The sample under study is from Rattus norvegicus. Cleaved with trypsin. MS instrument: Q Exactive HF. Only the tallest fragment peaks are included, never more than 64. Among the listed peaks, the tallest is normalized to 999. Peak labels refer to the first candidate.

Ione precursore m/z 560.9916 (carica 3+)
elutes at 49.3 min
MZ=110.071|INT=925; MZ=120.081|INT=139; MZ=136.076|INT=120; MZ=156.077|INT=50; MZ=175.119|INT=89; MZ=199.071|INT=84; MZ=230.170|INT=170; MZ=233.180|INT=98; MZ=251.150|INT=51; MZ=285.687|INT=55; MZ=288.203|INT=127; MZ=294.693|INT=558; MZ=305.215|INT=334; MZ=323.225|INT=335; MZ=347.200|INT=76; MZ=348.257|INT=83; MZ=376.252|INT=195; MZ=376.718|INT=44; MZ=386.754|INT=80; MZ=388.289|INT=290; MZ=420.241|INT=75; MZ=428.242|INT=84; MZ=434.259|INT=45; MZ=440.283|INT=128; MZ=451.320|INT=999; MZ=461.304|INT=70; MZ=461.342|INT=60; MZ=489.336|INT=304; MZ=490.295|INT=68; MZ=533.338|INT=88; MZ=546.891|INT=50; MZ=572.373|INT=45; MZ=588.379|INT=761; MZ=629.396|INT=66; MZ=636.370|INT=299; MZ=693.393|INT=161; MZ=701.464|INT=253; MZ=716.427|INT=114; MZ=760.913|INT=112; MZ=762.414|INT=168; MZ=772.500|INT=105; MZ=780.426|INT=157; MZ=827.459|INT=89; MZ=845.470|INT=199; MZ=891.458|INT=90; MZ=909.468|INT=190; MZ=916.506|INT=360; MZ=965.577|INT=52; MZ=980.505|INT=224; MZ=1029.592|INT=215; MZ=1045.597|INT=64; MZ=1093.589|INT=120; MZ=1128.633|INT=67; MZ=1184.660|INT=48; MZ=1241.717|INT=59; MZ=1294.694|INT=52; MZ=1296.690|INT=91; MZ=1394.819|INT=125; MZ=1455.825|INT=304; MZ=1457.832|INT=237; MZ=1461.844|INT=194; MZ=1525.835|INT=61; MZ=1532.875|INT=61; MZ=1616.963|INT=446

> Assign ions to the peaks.
y1 = 451.320, y2 = 588.379, y2^2 = 294.693, y3 = 701.464, y4 = 772.500, y4^2 = 386.754, y7 = 1045.597, b1 = 376.252, b2 = 489.336, b3 = 636.370, b4 = 693.393, b5 = 780.426, b6 = 909.468, b7 = 980.505, b8 = 1093.589, y8-CH4SO = 1128.633, y9-CH4SO = 1241.717, b3-CH4SO = 572.373, b4-CH4SO = 629.396, b5-CH4SO = 716.427, b5-H2O = 762.414, b6-CH4SO = 845.470, b6-H2O = 891.458, b7-CH4SO = 916.506, b8-CH4SO = 1029.592, a1 = 348.257, a2 = 461.342, internal-LH = 251.150, imm. H = 110.071, whole tag = 305.215

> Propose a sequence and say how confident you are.
[TMTpro]-ALM[Oxidation]GSEALHK[TMTpro]
Est. probability: 99%

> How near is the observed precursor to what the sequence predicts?
Calculated m/z 560.9915 implies an error of +0.2 ppm.

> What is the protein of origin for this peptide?
Rap1 GTPase-GDP dissociation stimulator 1 (Rap1gds1, A0A0G2K1D2), residues 561 to 570.

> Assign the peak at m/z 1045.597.
m/z 1045.597: y7, the last 7 residues (GSEALHK), charge 1+.

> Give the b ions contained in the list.
b1, b2, b3, b4, b5, b6, b7 and b8.